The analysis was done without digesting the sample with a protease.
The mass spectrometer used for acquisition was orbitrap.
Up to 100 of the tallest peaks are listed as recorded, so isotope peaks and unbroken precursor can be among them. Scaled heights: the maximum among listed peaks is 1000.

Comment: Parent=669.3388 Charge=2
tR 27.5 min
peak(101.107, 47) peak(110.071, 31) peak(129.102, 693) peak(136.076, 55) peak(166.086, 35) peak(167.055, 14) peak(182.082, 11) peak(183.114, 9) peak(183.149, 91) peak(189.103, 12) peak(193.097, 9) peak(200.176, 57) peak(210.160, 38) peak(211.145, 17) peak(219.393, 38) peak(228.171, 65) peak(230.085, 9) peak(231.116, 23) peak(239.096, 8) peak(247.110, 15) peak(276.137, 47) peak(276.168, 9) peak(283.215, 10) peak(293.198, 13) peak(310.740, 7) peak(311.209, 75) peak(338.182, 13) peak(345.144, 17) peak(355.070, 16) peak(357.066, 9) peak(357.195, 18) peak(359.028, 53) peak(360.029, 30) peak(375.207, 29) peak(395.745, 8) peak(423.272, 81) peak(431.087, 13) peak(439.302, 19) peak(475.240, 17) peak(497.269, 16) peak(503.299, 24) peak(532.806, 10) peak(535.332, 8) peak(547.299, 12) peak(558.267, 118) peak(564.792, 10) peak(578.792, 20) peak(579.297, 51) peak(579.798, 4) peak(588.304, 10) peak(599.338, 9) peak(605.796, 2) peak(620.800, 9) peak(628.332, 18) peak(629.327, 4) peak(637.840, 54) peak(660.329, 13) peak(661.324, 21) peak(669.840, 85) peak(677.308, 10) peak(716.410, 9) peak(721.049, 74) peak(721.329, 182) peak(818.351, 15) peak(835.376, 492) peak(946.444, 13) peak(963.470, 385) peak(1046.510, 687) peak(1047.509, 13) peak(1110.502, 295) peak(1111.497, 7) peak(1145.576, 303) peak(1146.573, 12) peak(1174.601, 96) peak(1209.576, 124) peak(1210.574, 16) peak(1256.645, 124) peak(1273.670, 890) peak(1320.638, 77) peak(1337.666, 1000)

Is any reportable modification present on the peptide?
Yes, as follows: oxidation on M3.

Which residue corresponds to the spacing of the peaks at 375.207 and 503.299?
gap=128.092; residue=lysine (K); residue mass=128.095

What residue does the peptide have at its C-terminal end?
Tyrosine, written Y.

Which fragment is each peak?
[(101.107, "a1"), (136.076, "imm. Y"), (182.082, "y1"), (200.176, "a2"), (210.160, "b2-H2O"), (211.145, "b2-NH3"), (228.171, "b2"), (311.209, "b3-CH4SO"), (345.144, "y2"), (357.195, "b3-H2O"), (375.207, "b3"), (439.302, "b4-CH4SO"), (497.269, "b8 2+"), (503.299, "b4"), (558.267, "y4"), (599.338, "b5-H2O"), (660.329, "precursor-H2O 2+"), (716.410, "b6-CH4SO"), (721.329, "y5"), (818.351, "y6-NH3"), (835.376, "y6"), (946.444, "y7-NH3"), (963.470, "y7"), (1046.510, "y8-CH4SO"), (1047.509, "y8-CH4SO isotope"), (1110.502, "y8"), (1111.497, "y8 isotope"), (1145.576, "y9-CH4SO"), (1146.573, "y9-CH4SO isotope"), (1209.576, "y9"), (1210.574, "y9 isotope"), (1337.666, "precursor")]

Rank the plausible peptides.
KVM[+15.9949]KNYGRYY, almost certain, 99%

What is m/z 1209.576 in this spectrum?
For m/z 1209.576, the assignment is y9: the last 9 residues (VMKNYGRYY), charge 1+.